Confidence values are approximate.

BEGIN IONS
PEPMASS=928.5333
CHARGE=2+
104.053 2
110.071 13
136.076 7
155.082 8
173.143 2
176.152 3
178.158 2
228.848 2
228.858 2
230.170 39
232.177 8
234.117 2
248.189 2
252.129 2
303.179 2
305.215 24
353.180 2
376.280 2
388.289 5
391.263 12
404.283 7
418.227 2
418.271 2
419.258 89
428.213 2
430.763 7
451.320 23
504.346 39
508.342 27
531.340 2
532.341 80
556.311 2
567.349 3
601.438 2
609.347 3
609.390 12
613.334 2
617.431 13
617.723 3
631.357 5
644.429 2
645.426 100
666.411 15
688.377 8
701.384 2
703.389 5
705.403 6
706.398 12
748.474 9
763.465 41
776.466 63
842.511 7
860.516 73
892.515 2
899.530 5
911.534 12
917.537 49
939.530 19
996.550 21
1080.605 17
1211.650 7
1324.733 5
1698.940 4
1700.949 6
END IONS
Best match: (+304.21)-NILMYGPPGTGK(+304.21) (0.99)
Modified residues: a TMTpro tag on the N-terminus and a TMTpro tag on K12
Theoretical neutral mass: 1855.0523 Da
Intensity explained: 82%
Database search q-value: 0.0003
Protein: ATPase family AAA domain-containing protein 3A (ATAD3A, Q9NVI7)
Position in protein: 347-358
Organism: Homo sapiens
Neutral mass: 1855.052 Da
Fragment assignments:
104.053 → imm(M)
136.076 → imm(Y)
155.082 → int(GP)
305.215 → intact tag
353.180 → int(PPGT)
391.263 → a(1)
419.258 → b(1)
430.763 → y(6)^2
451.320 → y(1)
504.346 → a(2)
508.342 → y(2)
532.341 → b(2)
609.390 → y(3)
617.431 → a(3)
645.426 → b(3)
666.411 → y(4)
748.474 → a(4)
763.465 → y(5)
776.466 → b(4)
842.511 → y(6)-18
860.516 → y(6)
899.530 → y(7)-18
911.534 → a(5)
917.537 → y(7)
939.530 → b(5)
996.550 → b(6)
1080.605 → y(8)
1211.650 → y(9)
1324.733 → y(10)

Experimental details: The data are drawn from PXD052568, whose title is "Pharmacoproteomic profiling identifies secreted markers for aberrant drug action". Origin (species): Homo sapiens. Sample conditions: strain: HepaRG. Protease for the digest: trypsin.